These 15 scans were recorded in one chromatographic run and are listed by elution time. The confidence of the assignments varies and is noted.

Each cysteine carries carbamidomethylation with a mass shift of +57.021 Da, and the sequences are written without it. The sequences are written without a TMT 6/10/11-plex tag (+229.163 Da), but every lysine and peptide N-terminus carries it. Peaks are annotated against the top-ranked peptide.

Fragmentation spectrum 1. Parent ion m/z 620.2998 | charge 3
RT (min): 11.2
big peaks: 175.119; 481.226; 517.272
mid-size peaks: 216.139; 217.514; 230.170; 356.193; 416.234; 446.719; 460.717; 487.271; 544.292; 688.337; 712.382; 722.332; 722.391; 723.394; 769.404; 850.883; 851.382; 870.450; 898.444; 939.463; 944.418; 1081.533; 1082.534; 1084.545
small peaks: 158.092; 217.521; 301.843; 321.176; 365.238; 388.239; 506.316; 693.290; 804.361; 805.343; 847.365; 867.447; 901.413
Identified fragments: 175.12 y1 +R; 688.34 y7; 939.46 y10 +PGP; 722.33 y16²⁺; 416.23 b2 +GE; 487.27 b3 +A; 544.29 b4 +G; 712.38 b6 +PA; 769.40 b7 +G; 158.09 y1-NH3; 388.24 a2; 230.17 cleaved tag
Peptide call: GEAGPAGEPGPPGSSGQR + a sodium ion in place of a proton (+21.982 Da) (site open)
Match confidence: toss-up
Competing matches: -

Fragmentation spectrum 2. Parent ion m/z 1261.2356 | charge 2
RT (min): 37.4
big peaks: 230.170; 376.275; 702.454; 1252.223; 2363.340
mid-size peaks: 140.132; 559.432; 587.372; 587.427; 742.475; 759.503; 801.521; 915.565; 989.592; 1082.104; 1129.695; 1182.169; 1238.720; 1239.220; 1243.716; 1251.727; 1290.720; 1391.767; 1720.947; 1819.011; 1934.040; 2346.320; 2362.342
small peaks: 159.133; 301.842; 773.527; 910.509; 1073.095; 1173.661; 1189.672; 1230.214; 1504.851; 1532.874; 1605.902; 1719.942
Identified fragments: 376.28 y1 +K; 759.50 y4 +NLR; 989.59 y6 +TE; 1189.67 y8 +AE; 1290.72 y9 +T; 1391.77 y10 +T; 1504.85 y11 +L; 1605.90 y12 +T; 1719.94 y13 +N; 1819.01 y14 +V; 1934.04 y15 +D; 587.43 b1 +K; 702.45 b2 +D; 801.52 b3 +V; 915.57 b4 +N; 1129.70 b6 +TL; 1073.10 b15²⁺; 742.48 y4-NH3; 559.43 a1; 773.53 a3; 1251.73 precursor-H2O²⁺; 1252.22 precursor-NH3²⁺; 230.17 cleaved tag; 1720.95 y13 13C
Peptide call: KDVNTLTTAETENLRK via the M+1 peak
Match confidence: near certain
Competing matches: -
Share of listed intensity explained: 70%
Bond coverage: 11 of 15
Stretches of unproven order: A9-E10, T11-E12, N13-R15

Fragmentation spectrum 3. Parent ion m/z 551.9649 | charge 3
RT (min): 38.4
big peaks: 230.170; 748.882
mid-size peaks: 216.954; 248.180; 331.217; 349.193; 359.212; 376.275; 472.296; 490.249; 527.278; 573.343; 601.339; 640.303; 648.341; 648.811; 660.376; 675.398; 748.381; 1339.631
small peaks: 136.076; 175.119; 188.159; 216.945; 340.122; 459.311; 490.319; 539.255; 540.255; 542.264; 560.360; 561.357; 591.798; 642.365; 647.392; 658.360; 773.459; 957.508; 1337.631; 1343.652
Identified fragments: 376.28 y1 +K; 490.32 y2 +N; 561.36 y3 +A; 675.40 y4 +N; 527.28 y8²⁺; 591.80 y9²⁺ +E; 648.34 y10²⁺ +L; 359.21 b1 +E; 472.30 b2 +L; 601.34 b3 +E; 658.36 b4 +G; 490.25 y7-NH3²⁺; 331.22 a1; 573.34 a3; 230.17 cleaved tag
Peptide call: ELEGALDNANK with a sodium ion in place of a proton (+21.982 Da) (unlocalised)
Match confidence: very likely
Competing matches: -
From protein: Paramyosin (A0A286QYA2)

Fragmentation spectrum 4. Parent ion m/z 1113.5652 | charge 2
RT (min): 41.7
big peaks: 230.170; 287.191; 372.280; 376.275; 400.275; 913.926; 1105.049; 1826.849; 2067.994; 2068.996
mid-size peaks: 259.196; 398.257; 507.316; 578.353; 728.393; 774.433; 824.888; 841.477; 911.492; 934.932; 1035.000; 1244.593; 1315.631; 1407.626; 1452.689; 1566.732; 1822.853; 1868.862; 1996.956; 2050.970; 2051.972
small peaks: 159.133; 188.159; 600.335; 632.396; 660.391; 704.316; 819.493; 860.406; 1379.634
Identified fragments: 376.28 y1 +K; 507.32 y2 +M; 578.35 y3 +A; 819.49 y5 +IQ; 1244.59 y8 +NCE[Cation:Na]; 1315.63 y9 +A; 1452.69 y10 +H; 1566.73 y11 +N; 1826.85 y13 +PY; 913.93 y13²⁺; 287.19 b1 +G; 400.28 b2 +L; 660.39 b4 +PY; 774.43 b5 +N; 911.49 b6 +H; 1407.63 b10; 704.32 b10²⁺; 824.89 b12²⁺ +IQ; 860.41 b13²⁺ +A; 259.20 a1; 372.28 a2; 632.40 a4; 1379.63 a10; 1105.05 precursor-NH3²⁺; 230.17 cleaved tag
Peptide call: GLPYNHANCEIQAMK with a sodium ion in place of a proton (+21.982 Da); the site is not settled
Match confidence: very likely
Competing matches: -
From protein: Hemocyanin type 1 (A0A7R6RYX0)

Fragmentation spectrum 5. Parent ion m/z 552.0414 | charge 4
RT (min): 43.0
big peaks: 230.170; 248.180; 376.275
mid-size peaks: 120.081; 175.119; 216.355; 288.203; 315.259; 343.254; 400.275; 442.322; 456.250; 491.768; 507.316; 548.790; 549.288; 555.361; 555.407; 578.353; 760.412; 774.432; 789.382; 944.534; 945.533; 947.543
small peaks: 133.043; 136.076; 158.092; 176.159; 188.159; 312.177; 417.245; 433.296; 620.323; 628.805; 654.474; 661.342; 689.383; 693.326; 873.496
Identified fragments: 376.28 y1 +K; 507.32 y2 +M; 578.35 y3 +A; 400.28 b2 +GL; 774.43 b5 +PYN; 456.25 b6²⁺ +H; 491.77 b7²⁺ +A; 548.79 b8²⁺ +N; 628.81 b9²⁺ +C; 693.33 b10²⁺ +E; 689.38 y4-NH3; 133.04 immonium C(cam); 136.08 immonium Y; 230.17 cleaved tag; 549.29 b8²⁺ 13C
Peptide call: GLPYNHANCEIQAMK via the M+1 peak
Match confidence: near certain
Competing matches: -
Share of listed intensity explained: 46%
Bond coverage: 10 of 14
From protein: Hemocyanin type 1 (A0A7R6RYX0)
Stretches of unproven order: G1-L2, P3-N5, I11-Q12

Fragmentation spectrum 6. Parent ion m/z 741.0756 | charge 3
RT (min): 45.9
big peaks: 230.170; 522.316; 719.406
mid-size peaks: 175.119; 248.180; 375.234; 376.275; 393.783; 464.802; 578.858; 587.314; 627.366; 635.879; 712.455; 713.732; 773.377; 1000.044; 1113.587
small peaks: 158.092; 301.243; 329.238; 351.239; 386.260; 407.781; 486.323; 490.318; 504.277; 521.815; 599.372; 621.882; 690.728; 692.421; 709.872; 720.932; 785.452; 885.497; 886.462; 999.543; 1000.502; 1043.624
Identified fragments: 175.12 y1 +R; 375.23 y3 +SL; 504.28 y4 +E; 351.24 b2²⁺ +KN; 407.78 b3²⁺ +L; 464.80 b4²⁺ +N; 1043.62 b5 +D; 522.32 b5²⁺; 578.86 b6²⁺ +L; 635.88 b7²⁺ +N; 692.42 b8²⁺ +L; 720.93 b9²⁺ +G; 785.45 b10²⁺ +E; 158.09 y1-NH3; 587.31 y5-CH4SO; 773.38 y7-CH4SO; 886.46 y8-CH4SO; 1000.50 y9-CH4SO; 1113.59 y10-CH4SO; 627.37 b7-NH3²⁺; 719.41 precursor-CH4SO³⁺; 230.17 cleaved tag
Peptide call: KNLNDLNLGEM[Oxidation]ESLR via the M+1 peak
Match confidence: near certain
Competing matches: -
Share of listed intensity explained: 71%
Bond coverage: 12 of 14
From protein: Hemocyanin type 1 (A0A7R6RYX0)
Stretches of unproven order: K1-N2, S13-L14

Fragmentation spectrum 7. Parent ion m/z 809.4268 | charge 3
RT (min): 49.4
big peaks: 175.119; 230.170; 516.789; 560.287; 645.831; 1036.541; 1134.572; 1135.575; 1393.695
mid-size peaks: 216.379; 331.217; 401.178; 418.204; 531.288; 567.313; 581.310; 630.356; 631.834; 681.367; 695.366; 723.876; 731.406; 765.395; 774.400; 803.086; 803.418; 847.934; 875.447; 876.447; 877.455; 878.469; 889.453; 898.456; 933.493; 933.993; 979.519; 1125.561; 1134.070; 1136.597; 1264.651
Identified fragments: 175.12 y1 +R; 418.20 y4 +GGE; 531.29 y5 +L; 630.36 y6 +V; 731.41 y7 +T; 878.47 y8 +F; 979.52 y9 +T; 1036.54 y10 +G; 1264.65 y12 +EV; 1393.70 y13 +E; 933.49 y15²⁺ +KD; 331.22 b1 +T; 560.29 b3 +ND; 516.79 b5²⁺ +KD; 581.31 b6²⁺ +E; 645.83 b7²⁺ +E; 695.37 b8²⁺ +V; 723.88 b9²⁺ +G; 774.40 b10²⁺ +T; 847.93 b11²⁺ +F; 898.46 b12²⁺ +T; 401.18 y4-NH3; 765.40 b10-H2O²⁺; 889.45 b12-H2O²⁺; 803.09 precursor-H2O³⁺; 803.42 precursor-NH3³⁺; 230.17 cleaved tag; 933.99 y15²⁺ 13C
Peptide call: TNDKDEEVGTFTVLGGER via the M+1 peak
Match confidence: near certain
Competing matches: -
Share of listed intensity explained: 76%
Bond coverage: 13 of 17
From protein: Hemocyanin type 2 (A0A7R6MNQ8)
Stretches of unproven order: N2-D3, K4-D5, G15-E17

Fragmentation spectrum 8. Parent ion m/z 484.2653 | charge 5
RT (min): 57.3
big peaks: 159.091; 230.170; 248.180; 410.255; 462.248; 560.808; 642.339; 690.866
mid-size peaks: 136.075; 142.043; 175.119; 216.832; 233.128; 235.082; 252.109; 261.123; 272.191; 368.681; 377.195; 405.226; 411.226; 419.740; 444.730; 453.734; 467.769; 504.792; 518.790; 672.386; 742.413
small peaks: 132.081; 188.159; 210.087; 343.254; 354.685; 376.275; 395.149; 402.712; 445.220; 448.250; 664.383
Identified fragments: 175.12 y1 +R; 410.26 y4²⁺ +WTK; 467.77 y5²⁺ +D; 560.81 y6²⁺ +W; 642.34 y7²⁺ +Y; 690.87 y8²⁺ +P; 377.20 b5²⁺; 462.25 b7²⁺ +IG; 518.79 b8²⁺ +I; 368.68 b5-NH3²⁺; 453.73 b7-NH3²⁺; 233.13 internal PY-CO; 261.12 internal PY; 136.08 immonium Y; 159.09 immonium W; 230.17 cleaved tag
Peptide call: NHGSQIGIPYWDWTKR via the M+1 peak
Match confidence: near certain
Competing matches: -
Share of listed intensity explained: 61%
Bond coverage: 8 of 15
From protein: Hemocyanin type 1 (A0A7R6RYX0)
Stretches of unproven order: N1-Q5, I6-G7, W13-K15

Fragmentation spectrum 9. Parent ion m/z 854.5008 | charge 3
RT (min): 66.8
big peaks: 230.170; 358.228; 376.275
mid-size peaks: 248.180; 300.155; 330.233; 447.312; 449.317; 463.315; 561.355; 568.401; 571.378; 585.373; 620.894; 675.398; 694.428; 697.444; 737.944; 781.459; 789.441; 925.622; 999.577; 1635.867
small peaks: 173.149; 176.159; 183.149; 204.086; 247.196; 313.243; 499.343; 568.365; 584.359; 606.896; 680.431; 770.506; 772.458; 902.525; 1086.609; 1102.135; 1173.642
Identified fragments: 376.28 y1 +K; 447.31 y2 +A; 561.36 y3 +N; 675.40 y4 +N; 789.44 y5 +N; 902.53 y6 +L; 999.58 y7 +P; 1086.61 y8 +S; 1173.64 y9 +S; 1635.87 y13; 1102.14 y16²⁺ +PLK; 358.23 b1 +Q; 568.37 b3 +PL; 925.62 b4 +K; 463.32 b4²⁺; 585.37 b6²⁺ +PF; 620.89 b7²⁺ +A; 694.43 b8²⁺ +F; 737.94 b9²⁺ +S; 781.46 b10²⁺ +S; 772.46 b10-H2O²⁺; 330.23 a1; 568.40 internal PLK; 230.17 cleaved tag
Peptide call: QPLKPFAFSSPLNNNAK via the M+1 peak
Match confidence: near certain
Competing matches: -
Share of listed intensity explained: 80%
Bond coverage: 14 of 16
From protein: Hemocyanin type 2 (A0A7R6MNQ8)
Stretches of unproven order: P2-L3, P5-F6

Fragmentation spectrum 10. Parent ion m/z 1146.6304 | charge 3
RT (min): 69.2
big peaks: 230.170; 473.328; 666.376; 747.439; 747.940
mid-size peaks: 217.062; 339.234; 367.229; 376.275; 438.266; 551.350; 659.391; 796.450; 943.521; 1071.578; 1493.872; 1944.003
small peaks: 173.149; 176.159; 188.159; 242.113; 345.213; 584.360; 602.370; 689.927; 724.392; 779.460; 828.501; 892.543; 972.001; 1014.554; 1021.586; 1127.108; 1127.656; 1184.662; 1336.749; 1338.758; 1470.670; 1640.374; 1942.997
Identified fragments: 376.28 y1 +K; 473.33 y2 +P; 602.37 y3 +E; 659.39 y4 +G; 796.45 y5 +H; 943.52 y6 +F; 1014.55 y7 +A; 1071.58 y8 +G; 1184.66 y9 +L; 1943.00 y17; 972.00 y17²⁺; 367.23 b1 +H; 438.27 b2 +A; 551.35 b3 +L; 666.38 b4 +D; 779.46 b5 +L; 892.54 b6 +L; 1021.59 b7 +E; 689.93 b8²⁺ +K; 1493.87 b9 +D; 747.44 b9²⁺; 584.36 y3-H2O; 339.23 a1; 230.17 cleaved tag; 747.94 b9²⁺ 13C; 1944.00 y17 13C
Peptide call: HALDLLEKDPSAGGFNQLGAFHGEPK via the M+2 peak
Match confidence: near certain
Competing matches: -
Share of listed intensity explained: 86%
Bond coverage: 18 of 25
From protein: Hemocyanin type 1 (A0A7R6RYX0)
Stretches of unproven order: P10-Q17

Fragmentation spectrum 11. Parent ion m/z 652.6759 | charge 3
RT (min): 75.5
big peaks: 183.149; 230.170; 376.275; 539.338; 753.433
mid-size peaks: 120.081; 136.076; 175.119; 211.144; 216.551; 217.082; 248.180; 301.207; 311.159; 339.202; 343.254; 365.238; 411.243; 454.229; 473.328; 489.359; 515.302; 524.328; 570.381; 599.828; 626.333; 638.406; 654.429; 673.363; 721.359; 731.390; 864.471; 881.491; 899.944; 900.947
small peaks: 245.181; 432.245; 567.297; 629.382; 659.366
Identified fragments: 175.12 y1 +R; 343.25 b1 +L; 731.39 b4 +SWD; 120.08 immonium F; 230.17 cleaved tag
Peptide call: LSWDSATFNDVTITR via the M+1 peak
Match confidence: toss-up
Competing matches: -

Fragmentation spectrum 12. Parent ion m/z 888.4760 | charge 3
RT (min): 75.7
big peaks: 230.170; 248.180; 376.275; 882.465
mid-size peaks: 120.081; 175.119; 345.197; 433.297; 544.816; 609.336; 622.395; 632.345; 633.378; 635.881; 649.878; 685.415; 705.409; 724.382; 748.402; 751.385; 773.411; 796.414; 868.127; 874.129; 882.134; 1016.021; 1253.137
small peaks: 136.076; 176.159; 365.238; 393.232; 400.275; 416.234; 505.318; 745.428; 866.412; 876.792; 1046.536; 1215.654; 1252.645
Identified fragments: 376.28 y1 +K; 433.30 y2 +G; 633.38 y4 +AE; 748.40 y5 +D; 544.82 y8²⁺ +ALR; 609.34 y9²⁺ +E; 724.38 y11²⁺ +TE; 773.41 y19³⁺; 345.20 b1 +D; 1215.65 b9; 882.13 precursor-H2O³⁺; 882.47 precursor-NH3³⁺; 230.17 cleaved tag
Peptide call: DSLASQLRDTEEALRDAEGK via the M+1 peak
Match confidence: very likely
Competing matches: -
Share of listed intensity explained: 52%
Bond coverage: 8 of 19
From protein: Paramyosin (A0A286QYA2)
Stretches of unproven order: S2-D9, T10-E11, A13-R15, A17-E18

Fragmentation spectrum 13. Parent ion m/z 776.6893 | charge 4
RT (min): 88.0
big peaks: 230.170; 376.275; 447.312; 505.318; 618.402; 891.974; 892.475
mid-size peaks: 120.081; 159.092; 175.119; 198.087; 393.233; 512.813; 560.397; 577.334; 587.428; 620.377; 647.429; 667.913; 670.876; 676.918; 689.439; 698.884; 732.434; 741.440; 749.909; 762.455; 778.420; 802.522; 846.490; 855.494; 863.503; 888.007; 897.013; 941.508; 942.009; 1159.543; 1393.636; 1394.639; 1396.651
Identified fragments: 376.28 y1 +K; 505.32 y2 +E; 618.40 y3 +L; 689.44 y4 +A; 802.52 y5 +L; 587.43 b1 +K; 512.81 b5²⁺; 577.33 b6²⁺ +E; 698.88 b8²⁺ +WG; 891.97 b12²⁺; 941.51 b13²⁺ +V; 159.09 immonium W; 230.17 cleaved tag; 892.48 b12²⁺ 13C; 942.01 b13²⁺ 13C
Peptide call: KPPQDEWGTGLDVMQSALALEK via the M+3 peak
Match confidence: very likely
Competing matches: -
Share of listed intensity explained: 58%
Bond coverage: 11 of 21
From protein: Ferritin (E2E9D9)
Stretches of unproven order: P2-D5, W7-G8, T9-D12, M14-A17

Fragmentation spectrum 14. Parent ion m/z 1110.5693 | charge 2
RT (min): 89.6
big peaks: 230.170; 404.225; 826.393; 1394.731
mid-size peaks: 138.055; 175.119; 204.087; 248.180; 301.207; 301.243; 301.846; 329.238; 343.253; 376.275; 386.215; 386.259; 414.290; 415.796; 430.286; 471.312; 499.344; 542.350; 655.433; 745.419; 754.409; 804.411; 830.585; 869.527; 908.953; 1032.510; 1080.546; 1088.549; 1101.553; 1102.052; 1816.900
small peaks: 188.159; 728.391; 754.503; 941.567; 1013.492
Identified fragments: 175.12 y1 +R; 404.23 y3 +QT; 745.42 y6 +LLD; 1394.73 y11; 329.24 b1 +V; 430.29 b2 +T; 826.39 b5 +VCD[Cation:Na]; 1816.90 b13; 386.22 y3-H2O; 728.39 y6-NH3; 301.24 a1; 1101.55 precursor-H2O²⁺; 1102.05 precursor-NH3²⁺; 230.17 cleaved tag
Peptide call: VTVCDFPIYELLDQTR and a sodium ion in place of a proton (+21.982 Da), position not fixed by the fragments
Match confidence: toss-up
Competing matches: -

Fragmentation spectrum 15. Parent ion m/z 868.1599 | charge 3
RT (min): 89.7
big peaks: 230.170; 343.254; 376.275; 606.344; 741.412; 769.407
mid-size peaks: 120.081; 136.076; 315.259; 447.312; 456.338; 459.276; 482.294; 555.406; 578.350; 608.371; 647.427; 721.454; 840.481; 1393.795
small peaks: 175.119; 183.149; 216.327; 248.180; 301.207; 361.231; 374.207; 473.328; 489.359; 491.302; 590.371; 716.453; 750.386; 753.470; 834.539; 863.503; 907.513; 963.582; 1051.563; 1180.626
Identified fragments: 376.28 y1 +K; 447.31 y2 +A; 647.43 y4 +SL; 863.50 y6 +TD; 608.37 b3 +HQL; 721.45 b4 +I; 361.23 b4²⁺; 834.54 b5 +I; 963.58 b6 +E; 482.29 b6²⁺; 230.17 cleaved tag
Peptide call: HQLIIEIDTLQGM[Oxidation]TDSLAK via the M+2 peak
Match confidence: likely
Competing matches: -

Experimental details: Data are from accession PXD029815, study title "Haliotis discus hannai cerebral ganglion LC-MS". Sample from Haliotis discus hannai. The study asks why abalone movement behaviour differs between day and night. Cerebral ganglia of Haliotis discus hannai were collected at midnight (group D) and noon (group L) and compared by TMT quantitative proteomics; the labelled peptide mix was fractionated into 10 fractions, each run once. Protease used: trypsin. These are HCD spectra acquired on LTQ FT.